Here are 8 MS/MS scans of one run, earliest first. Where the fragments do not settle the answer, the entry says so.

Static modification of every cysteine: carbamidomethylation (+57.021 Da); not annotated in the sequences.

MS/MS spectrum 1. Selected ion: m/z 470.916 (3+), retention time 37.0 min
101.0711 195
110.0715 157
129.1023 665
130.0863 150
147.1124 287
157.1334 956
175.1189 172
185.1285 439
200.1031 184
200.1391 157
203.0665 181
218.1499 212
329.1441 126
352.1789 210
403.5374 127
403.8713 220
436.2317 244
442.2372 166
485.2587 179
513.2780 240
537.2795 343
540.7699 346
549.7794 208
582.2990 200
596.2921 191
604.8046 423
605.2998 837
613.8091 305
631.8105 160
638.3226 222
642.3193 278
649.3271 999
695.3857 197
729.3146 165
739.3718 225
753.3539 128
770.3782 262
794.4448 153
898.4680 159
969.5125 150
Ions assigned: 147.11 y1+ +K, 218.15 y2+ +A, 513.28 y5+ +ASH, 642.32 y6+ +E, 770.38 y7+ +Q, 549.78 y10++ +EAK, 613.81 y11++ +Q, 649.33 y12++ +A, 185.13 b2+ +LA, 898.47 b8+, 969.51 b9+ +A, 485.26 b9++, 129.10 y1-H2O+, 130.09 y1-NH3+, 200.14 y2-H2O+, 753.35 y7-NH3+, 540.77 y10-H2O++, 604.80 y11-H2O++, 605.30 y11-NH3++, 157.13 a2+, 200.10 AQ internal, 329.14 AQE internal, 101.07 imm Q, 110.07 imm H
Candidate: LAQEAKQEASHAK [firm]
Monoisotopic mass: 1409.7263 Da; Backbone bonds with an ion: 9 of 12; Protein match: Energy-dependent translational throttle protein EttA (ettA, Q9HVJ1); Position in protein: 255-267

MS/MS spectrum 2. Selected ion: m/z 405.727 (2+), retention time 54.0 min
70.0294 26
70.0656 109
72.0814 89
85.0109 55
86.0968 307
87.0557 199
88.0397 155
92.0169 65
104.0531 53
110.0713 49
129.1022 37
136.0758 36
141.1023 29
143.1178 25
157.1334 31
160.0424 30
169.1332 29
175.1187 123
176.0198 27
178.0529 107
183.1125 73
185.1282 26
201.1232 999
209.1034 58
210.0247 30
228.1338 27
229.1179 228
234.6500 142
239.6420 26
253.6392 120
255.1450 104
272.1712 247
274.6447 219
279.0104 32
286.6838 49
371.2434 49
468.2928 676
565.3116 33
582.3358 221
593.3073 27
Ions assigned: 175.12 y1+ +R, 272.17 y2+ +P, 371.24 y3+ +V, 468.29 y4+ +P, 234.65 y4++, 582.34 y5+ +N, 229.12 b2+ +DL, 255.15 y2-NH3+, 565.31 y5-NH3+, 88.04 a1+, 201.12 a2+, 228.13 LN internal, 70.07 imm P, 72.08 imm V, 86.10 imm L/I, 87.06 imm N
Candidate: DLNPVPR [firm]
Monoisotopic mass: 809.4396 Da; Backbone bonds with an ion: 5 of 6; Protein match: Pyoverdine synthetase D (pvdD, Q9I182)

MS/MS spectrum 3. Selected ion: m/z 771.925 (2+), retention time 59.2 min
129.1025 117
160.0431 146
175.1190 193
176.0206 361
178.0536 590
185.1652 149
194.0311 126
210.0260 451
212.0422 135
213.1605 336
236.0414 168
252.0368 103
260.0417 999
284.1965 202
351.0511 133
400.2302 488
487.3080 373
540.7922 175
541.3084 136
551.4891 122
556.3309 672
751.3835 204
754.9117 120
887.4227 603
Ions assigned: 175.12 y1+ +R, 400.23 y4+ +PAG, 556.33 y5+ +R, 213.16 b2+ +IV, 284.20 b3+ +A, 751.38 y7-NH3+, 185.17 a2+
Candidate: IVAVYTQPDRPAGR [fair] / LVAVYTQPDRPAGR [speculative]

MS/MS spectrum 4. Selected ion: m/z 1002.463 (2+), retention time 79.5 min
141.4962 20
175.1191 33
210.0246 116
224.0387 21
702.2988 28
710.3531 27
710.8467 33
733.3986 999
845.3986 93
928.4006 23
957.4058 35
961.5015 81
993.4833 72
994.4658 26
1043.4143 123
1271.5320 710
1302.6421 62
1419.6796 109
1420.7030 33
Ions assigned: 175.12 y1+ +R, 733.40 y6+, 961.50 y8+ +LD, 1302.64 y11+ +PED, 845.40 y14++ +ACR, 702.30 b7+, 928.40 b9+ +PE, 1043.41 b10+ +D, 1271.53 b12+ +LD
Candidate: AGADACRPEDLDPQYGLR [good]
Monoisotopic mass: 2002.9167 Da; Backbone bonds with an ion: 6 of 17; Protein match: DNA gyrase subunit A (gyrA, P48372); Position in protein: 428-445

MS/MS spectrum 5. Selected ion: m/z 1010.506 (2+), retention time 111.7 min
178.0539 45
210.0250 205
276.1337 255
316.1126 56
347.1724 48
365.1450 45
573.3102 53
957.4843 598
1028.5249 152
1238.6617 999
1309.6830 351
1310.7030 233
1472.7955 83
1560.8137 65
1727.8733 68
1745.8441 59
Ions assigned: 573.31 y5+, 957.48 y8+ +PTW, 1028.52 y9+ +A, 1238.66 y11+ +PL, 1309.68 y12+ +A, 276.13 b2+ +FQ, 347.17 b3+ +A, 365.15 NSY internal
Candidate: FQANSYAPLAPTWGINNR [good]
Monoisotopic mass: 2018.9963 Da; Backbone bonds with an ion: 7 of 17; Protein match: Probable glutamine synthetase (PA5522, Q9HT51); Position in protein: 318-335

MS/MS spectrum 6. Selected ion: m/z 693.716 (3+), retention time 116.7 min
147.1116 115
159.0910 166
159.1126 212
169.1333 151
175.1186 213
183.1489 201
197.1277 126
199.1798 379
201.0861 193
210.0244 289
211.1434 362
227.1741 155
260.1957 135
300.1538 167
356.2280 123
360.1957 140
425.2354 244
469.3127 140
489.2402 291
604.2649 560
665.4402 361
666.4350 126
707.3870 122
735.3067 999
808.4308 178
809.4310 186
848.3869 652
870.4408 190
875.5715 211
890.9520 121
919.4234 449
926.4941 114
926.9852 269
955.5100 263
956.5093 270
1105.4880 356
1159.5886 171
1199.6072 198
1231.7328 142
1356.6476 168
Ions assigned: 175.12 y1+ +R, 360.20 y3+ +QG, 489.24 y4+ +E, 604.26 y5+ +D, 735.31 y6+ +M, 848.39 y7+ +I, 919.42 y8+ +A, 1105.49 y10+ +DA, 469.31 b5+, 665.44 b7+ +PV, 875.57 b9+ +PL, 1231.73 b13+, 169.13 VP-CO internal, 183.15 PL-CO internal, 197.13 VP internal, 211.14 PL internal, 356.23 KAGV internal, 425.24 PLVD internal
Candidate: IKAGVPVPLVDAAIMDEQGR [firm]
Monoisotopic mass: 2078.1194 Da; Backbone bonds with an ion: 11 of 19; Protein match: Probable medium-chain acyl-CoA ligase (PA3924, Q9HX89); Position in protein: 363-382

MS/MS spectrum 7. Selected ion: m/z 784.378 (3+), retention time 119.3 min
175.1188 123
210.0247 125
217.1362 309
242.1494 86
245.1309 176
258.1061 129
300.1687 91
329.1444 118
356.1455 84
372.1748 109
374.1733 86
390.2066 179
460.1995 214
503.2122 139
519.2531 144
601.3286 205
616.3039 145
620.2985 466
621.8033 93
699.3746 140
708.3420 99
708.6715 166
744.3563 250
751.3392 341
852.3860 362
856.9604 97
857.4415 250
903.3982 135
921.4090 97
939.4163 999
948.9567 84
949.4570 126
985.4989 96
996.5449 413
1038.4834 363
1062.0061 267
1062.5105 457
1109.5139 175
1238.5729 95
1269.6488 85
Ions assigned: 175.12 y1+ +R, 390.21 y3+ +SQ, 519.25 y4+ +E, 620.30 y5+ +T, 751.34 y6+ +M, 852.39 y7+ +T, 939.42 y8+ +S, 1038.48 y9+ +V, 1109.51 y10+ +A, 1238.57 y11+ +E, 245.13 b2+ +MI, 374.17 b3+ +E, 503.21 b4+ +E, 616.30 b5+ +L, 744.36 b6+ +Q, 857.44 b7+ +I, 985.50 b9+ +GA, 921.41 y8-H2O+, 217.14 a2+, 242.15 LQ internal, 258.11 QE internal, 329.14 AQE internal, 372.17 IEE internal
Candidate: MIEELQIGAQEAVSTMTESQR [firm]
Monoisotopic mass: 2350.1145 Da; Backbone bonds with an ion: 17 of 20; Protein match: Methyl-accepting chemotaxis protein PctB (pctB, Q9HW91); Position in protein: 518-538

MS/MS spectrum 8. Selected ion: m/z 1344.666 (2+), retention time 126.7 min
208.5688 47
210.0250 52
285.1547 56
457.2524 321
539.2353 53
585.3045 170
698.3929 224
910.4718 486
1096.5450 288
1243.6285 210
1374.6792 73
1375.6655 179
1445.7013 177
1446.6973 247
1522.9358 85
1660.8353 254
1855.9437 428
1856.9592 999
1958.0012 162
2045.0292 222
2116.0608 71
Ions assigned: 457.25 y4+, 585.30 y5+ +Q, 698.39 y6+ +I, 910.47 y8+ +PD, 1096.55 y9+ +W, 1374.68 y11+ +MF, 1855.94 y16+, 285.15 b3+ +LGN, 1243.63 b13+, 1445.70 b15+ +AM, 1446.70 b15+ iso1
Candidate: LGNMASASTPVTLAMFWPDIQPGQR [good]
Monoisotopic mass: 2687.3200 Da; Backbone bonds with an ion: 10 of 24; Protein match: Anthraniloyl-CoA anthraniloyltransferase (pqsD, P20582); Position in protein: 286-310

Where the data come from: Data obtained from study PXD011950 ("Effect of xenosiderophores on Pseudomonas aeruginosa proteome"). Source organism: Pseudomonas aeruginosa PAO1. The peptides come from proteins digested with trypsin. The instrument in this experiment was Q Exactive.